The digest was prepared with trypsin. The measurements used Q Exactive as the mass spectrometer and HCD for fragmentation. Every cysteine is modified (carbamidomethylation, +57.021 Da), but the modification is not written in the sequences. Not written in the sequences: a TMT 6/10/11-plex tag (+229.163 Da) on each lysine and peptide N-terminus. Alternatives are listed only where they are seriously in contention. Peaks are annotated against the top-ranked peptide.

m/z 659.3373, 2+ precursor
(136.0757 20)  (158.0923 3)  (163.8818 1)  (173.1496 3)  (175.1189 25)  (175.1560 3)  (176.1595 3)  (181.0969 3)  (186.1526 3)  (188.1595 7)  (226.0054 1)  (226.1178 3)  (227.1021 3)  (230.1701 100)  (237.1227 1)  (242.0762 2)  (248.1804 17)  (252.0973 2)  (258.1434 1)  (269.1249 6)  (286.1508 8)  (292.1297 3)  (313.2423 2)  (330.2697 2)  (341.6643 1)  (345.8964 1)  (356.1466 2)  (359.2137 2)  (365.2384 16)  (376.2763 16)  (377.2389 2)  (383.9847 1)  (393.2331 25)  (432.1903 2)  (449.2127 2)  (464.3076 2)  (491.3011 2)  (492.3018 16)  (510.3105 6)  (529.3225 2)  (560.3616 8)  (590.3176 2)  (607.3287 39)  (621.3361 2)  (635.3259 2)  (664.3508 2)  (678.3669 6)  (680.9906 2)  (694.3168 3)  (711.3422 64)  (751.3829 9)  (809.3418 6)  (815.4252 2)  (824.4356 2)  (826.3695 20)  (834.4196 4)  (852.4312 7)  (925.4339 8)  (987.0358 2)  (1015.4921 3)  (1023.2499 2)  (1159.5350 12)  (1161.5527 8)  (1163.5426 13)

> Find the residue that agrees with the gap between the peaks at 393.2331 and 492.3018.
The step is 99.0687; valine (V) has residue mass 99.0684 and matches it.

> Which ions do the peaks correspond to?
[(175.1189, "y1 +R"), (711.3422, "y6"), (826.3695, "y7 +N[Deamidated]"), (925.4339, "y8 +V"), (393.2331, "b1 +Y"), (492.3018, "b2 +V"), (607.3287, "b3 +N[Deamidated]"), (664.3508, "b4 +G"), (751.3829, "b5 +S"), (852.4312, "b6 +T"), (1015.4921, "b7 +Y"), (158.0923, "y1-17"), (286.1508, "y2-17"), (449.2127, "y3-17"), (694.3168, "y6-17"), (809.3418, "y7-17"), (834.4196, "b6-18"), (365.2384, "a1"), (464.3076, "a2"), (824.4356, "a6"), (292.1297, "int. YQ"), (136.0757, "immonium Y"), (230.1701, "tag ion")]

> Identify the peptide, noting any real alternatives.
* YVN[Deamidated]GSTYQR, 0.99

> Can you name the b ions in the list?
b1, b2, b3, b4, b5, b6 and b7.